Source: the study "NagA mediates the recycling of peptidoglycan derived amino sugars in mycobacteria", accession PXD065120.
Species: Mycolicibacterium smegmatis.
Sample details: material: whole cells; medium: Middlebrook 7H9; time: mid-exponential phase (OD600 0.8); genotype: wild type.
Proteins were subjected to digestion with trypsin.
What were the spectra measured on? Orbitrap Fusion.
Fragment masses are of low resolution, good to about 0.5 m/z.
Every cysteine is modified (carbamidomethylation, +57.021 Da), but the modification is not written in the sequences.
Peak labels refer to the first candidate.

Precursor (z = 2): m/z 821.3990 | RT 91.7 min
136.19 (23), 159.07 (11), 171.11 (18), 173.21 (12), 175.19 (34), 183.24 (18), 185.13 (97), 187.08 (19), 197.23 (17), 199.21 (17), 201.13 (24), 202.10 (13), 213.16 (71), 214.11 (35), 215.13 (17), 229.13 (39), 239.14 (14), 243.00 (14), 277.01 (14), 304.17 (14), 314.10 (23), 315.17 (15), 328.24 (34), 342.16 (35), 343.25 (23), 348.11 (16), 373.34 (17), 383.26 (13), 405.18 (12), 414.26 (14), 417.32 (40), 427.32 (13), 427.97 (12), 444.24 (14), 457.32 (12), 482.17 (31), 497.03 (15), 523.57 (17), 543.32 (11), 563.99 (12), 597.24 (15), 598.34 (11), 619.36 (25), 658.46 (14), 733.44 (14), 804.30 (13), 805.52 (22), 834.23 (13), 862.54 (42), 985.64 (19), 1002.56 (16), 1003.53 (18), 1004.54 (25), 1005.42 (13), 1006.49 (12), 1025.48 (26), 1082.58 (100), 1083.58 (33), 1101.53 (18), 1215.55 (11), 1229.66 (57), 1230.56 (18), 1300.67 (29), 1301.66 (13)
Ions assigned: {"y1 +R": 175.19, "y2 +E": 304.17, "y3 +L": 417.32, "y5 +SD": 619.36, "y6 +W": 805.52, "y7 +G": 862.54, "y8 +Y": 1025.48, "y9 +G": 1082.58, "y10 +F": 1229.66, "y11 +A": 1300.67, "b2 +LV": 213.16, "b3 +E": 342.16, "a2": 185.13, "immonium Y": 136.19, "immonium W": 159.07, "y9 M+1": 1083.58, "y10 M+1": 1230.56, "y11 M+1": 1301.66}
Possible sequences:
1. LVEAFGYGWSDLER - almost certain
Mods: none | Mass error: -0.0 ppm | Matched intensity: 47% | Precursor neutral mass: 1640.783 Da